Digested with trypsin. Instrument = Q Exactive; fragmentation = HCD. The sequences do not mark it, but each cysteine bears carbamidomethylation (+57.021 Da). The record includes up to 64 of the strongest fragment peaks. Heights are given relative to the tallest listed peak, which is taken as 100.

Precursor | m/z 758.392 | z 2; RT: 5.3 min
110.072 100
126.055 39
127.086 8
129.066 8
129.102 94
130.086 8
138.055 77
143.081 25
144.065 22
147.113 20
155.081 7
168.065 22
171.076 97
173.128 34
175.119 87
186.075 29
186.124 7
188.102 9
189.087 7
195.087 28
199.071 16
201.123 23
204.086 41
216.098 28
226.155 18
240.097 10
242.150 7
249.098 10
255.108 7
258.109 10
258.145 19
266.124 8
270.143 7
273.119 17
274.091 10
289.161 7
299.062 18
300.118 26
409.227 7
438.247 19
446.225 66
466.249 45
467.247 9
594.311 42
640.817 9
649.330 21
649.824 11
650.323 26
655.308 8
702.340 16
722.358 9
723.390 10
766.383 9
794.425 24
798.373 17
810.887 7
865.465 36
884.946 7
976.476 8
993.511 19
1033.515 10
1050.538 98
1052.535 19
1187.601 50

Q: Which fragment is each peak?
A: 110.072 (imm H) | 1050.538 (b10) | 175.119 (y1) | 1187.601 (y11) | 466.249 (b4) | 594.311 (y11^2) | 865.465 (y8) | 173.128 (a2) | 794.425 (y7) | 201.123 (b2) | 649.330 (y12-H2O^2) | 993.511 (y9) | 438.247 (a4) | 649.824 (y12-NH3^2) | 723.390 (y6) | 1033.515 (b10-NH3) | 722.358 (b7) | 409.227 (y3)

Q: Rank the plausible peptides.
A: SLQHGQAAEKGPHR
Certainty: very strong, 99%

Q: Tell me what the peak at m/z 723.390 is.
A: Ion: y6. m/z: 723.390. Corresponds to the last 6 residues (EKGPHR), charge 1+.